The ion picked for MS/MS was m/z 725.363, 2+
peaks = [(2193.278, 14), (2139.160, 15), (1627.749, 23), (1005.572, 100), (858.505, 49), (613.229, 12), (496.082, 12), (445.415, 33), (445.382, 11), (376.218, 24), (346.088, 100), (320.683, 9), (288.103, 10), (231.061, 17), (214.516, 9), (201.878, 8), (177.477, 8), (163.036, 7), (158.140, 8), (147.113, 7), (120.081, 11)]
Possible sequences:
1. DDDVFGAQIIGTAK [strong, 90%]
Elemental formula: C63H100N16O23 | Monoisotopic mass: 1448.7147 Da | Matched intensity: 64% | Cleavages seen: 6 of 13 | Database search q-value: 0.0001 | Order taken from the database: G6-I10, G11-A13
Peaks accounted for: [(147.113, "y1 +K"), (376.218, "y4 +GTA"), (858.505, "y9"), (1005.572, "y10 +F"), (231.061, "b2 +DD"), (346.088, "b3 +D"), (120.081, "Imm-F")]

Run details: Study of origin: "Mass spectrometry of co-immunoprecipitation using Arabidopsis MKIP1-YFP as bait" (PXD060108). Source species: Arabidopsis thaliana. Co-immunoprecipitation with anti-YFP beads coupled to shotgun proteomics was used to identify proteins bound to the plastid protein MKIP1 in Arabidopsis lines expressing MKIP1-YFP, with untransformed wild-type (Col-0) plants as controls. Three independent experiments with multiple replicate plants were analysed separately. The enzyme used for digestion was trypsin. MS/MS acquired on Q Exactive. Processing: isotope clusters collapsed and converted to charge 1; other peaks left as measured.